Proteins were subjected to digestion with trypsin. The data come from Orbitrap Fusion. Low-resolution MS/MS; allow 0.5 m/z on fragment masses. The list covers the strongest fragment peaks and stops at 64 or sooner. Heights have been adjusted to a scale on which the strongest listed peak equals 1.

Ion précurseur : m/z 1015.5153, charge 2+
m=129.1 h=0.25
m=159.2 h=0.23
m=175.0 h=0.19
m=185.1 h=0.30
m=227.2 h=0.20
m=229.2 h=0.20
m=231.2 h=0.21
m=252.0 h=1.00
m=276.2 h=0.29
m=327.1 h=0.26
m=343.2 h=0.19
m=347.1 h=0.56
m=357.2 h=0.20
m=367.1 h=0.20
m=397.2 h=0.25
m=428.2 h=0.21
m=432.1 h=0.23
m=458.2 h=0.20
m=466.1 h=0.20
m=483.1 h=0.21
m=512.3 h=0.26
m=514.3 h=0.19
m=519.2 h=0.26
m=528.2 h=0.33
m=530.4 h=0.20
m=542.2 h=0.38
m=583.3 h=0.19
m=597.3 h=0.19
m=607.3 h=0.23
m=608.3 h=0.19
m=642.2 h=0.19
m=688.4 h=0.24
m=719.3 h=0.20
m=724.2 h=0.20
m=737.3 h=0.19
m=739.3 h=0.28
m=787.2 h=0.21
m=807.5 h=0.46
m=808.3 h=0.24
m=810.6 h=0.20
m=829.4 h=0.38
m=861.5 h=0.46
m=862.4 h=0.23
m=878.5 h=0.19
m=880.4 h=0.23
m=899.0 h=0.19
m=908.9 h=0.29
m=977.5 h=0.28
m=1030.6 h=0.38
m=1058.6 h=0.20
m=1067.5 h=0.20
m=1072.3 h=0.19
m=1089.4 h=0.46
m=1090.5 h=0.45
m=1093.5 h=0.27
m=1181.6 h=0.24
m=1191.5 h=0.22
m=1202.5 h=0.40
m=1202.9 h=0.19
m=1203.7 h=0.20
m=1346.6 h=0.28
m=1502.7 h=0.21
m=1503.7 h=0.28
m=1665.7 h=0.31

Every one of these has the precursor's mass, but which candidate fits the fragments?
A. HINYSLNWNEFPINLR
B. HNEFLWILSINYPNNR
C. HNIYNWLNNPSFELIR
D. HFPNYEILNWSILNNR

C. Match counts for b and y ions: 5 for A, 7 for B, 10 for C and 1 for D.

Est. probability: 0.99
Marked peaks: 175.0 -> y1 | 530.4 -> y4 | 861.5 -> y7 | 1089.4 -> y9 | 1202.5 -> y10 | 1502.7 -> y12 | 1665.7 -> y13 | 252.0 -> b2 | 528.2 -> b4 | 642.2 -> b5 | 512.3 -> y4-H2O | 347.1 -> b3-H2O | 159.2 -> imm(W) | 862.4 -> y7 isotope